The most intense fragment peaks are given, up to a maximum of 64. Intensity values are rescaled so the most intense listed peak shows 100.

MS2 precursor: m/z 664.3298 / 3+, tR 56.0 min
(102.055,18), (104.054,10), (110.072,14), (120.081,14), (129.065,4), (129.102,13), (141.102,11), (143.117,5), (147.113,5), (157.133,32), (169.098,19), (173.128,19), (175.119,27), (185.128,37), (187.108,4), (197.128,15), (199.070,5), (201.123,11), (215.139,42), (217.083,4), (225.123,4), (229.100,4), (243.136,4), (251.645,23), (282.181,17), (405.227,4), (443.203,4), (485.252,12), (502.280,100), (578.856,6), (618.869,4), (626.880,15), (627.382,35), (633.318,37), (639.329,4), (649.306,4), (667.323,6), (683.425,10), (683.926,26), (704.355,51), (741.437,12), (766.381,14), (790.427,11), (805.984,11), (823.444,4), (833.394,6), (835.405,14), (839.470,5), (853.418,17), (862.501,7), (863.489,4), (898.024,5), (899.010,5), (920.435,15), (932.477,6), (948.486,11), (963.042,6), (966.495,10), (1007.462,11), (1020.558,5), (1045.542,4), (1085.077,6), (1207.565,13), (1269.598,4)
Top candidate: ELGFTHVSLSSEAMPMVR
Estimated confidence: 99%
Modified residues: none; Precursor error: +1.2 ppm; Explained intensity: 59%; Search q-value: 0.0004; Protein: 5-oxoprolinase (OPLAH, O14841)
Marked peaks:
- 102.06: a1
- 104.05: imm(M)
- 110.07: imm(H)
- 120.08: imm(F)
- 169.10: internal VS-H2O
- 173.13: internal SL-CO
- 175.12: y1
- 187.11: internal VS
- 199.07: internal SE-H2O
- 201.12: internal SL
- 215.14: a2
- 217.08: internal SE
- 225.12: b2-H2O
- 229.10: internal MP
- 243.14: b2
- 251.65: y4^2
- 405.23: y3
- 443.20: internal GFTH
- 485.25: y4-NH3
- 502.28: y4
- 633.32: y5
- 667.32: b6-H2O
- 704.36: y6
- 766.38: b7-H2O
- 833.39: y7
- 853.42: b8-H2O
- 920.44: y8
- 966.50: b9-H2O
- 1007.46: y9
- 1207.57: y11
- 1269.60: b12-H2O

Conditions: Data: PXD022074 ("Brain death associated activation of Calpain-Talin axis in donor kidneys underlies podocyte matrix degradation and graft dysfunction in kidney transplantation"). The sample material stems from Homo sapiens. The sample: run type: fraction series; material: kidney cortex biopsy, pooled; fraction: gel slice 06. The protease used was trypsin. Spectrometer: Q Exactive HF.